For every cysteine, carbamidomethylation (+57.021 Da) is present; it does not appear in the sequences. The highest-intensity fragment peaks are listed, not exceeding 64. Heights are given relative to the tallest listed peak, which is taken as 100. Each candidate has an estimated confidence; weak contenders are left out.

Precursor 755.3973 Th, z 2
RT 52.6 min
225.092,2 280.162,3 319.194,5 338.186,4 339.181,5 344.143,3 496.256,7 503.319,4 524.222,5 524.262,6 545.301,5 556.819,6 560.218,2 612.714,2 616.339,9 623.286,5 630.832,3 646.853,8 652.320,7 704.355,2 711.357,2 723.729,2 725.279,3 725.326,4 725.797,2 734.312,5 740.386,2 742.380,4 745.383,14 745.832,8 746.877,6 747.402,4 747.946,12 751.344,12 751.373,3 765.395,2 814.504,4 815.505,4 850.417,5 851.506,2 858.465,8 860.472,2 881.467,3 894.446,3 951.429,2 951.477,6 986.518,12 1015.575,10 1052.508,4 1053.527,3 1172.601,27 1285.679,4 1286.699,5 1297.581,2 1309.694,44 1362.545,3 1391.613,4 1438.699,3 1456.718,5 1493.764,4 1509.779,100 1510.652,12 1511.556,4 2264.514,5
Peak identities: b3 at 338.186 | b4 at 524.262 | y4 at 545.301 | y5 at 616.339 | b5 at 652.320 | y6 at 745.383 | prec-NH3^2 at 746.877 | b6-H2O at 747.402 | b6 at 765.395 | y7 at 858.465 | b7 at 894.446 | y8 at 986.518 | y9 at 1172.601 | y10 at 1285.679 | prec at 1509.779
Peptide call: SHLWQLEAEQLR (prob. 99%)
PTMs: none
Monoisotopic mass: 1508.7736 Da
Explained intensity: 45%
Bond coverage: 7 of 11
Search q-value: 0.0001
Apparently also in the isolation window: VDEDTTVQVDMMK/2 at m/z 755.84, with b3 at 344.143 | y4 at 524.222 | b5 at 560.218 | y5 at 623.286 | y6 at 751.344 | y7 at 850.417 | y9 at 1052.508

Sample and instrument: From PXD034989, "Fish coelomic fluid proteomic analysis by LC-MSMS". The protease here was trypsin. Tandem mass spectra were obtained on timsTOF Pro.